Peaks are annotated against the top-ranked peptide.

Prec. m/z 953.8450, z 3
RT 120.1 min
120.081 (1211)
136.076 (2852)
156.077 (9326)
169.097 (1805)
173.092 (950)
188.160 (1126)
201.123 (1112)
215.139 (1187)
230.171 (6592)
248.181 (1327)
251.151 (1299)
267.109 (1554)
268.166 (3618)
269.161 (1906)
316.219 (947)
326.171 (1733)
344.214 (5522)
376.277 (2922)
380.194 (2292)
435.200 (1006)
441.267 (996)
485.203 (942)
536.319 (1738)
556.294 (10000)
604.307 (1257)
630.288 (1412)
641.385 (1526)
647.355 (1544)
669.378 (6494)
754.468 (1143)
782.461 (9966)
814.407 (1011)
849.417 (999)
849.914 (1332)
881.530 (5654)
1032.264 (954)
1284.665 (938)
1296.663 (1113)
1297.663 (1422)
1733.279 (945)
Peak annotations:
| m/z | ion |
|---|---|
| 156.077 | y_1 |
| 269.161 | y_2 |
| 536.319 | y_5 |
| 344.214 | b_1 |
| 441.267 | b_2 |
| 556.294 | b_3 |
| 669.378 | b_4 |
| 782.461 | b_5 |
| 881.530 | b_6 |
| 1296.663 | b_10 |
| 251.151 | y_2-H2O |
| 647.355 | y_6-H2O |
| 316.219 | a_1 |
| 641.385 | a_4 |
| 754.468 | a_5 |
| 169.097 | PA internal |
| 173.092 | TA internal |
| 201.123 | LS internal |
| 215.139 | LT internal |
| 267.109 | HE internal |
| 268.166 | PAV internal |
| 326.171 | PDI internal |
| 380.194 | LHE internal |
| 435.200 | HEPA internal |
| 136.076 | imm(Y) |
| 230.171 | intact tag |
| 1297.663 | b_10 13C |
Peptide candidates: {"(+229.16)-NPDILVGENDLTALSYLHEPAVLH": "90%"}
Molecular formula: C126[13C]4H204N31[15N]O40; Monoisotopic mass: 2858.5017 Da; Mass error: +4.0 ppm; Bond coverage: 10 of 23; Measured neutral mass: 2858.513 Da; Specificity: one end was not made by the enzyme

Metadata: Sample origin: Mus musculus. The sample: material: spinal cord, Triton X-100 insoluble fraction; extract: 0.5% Triton X-100 insoluble fraction. Proteolysis was carried out with trypsin. Spectra from Orbitrap Fusion Lumos.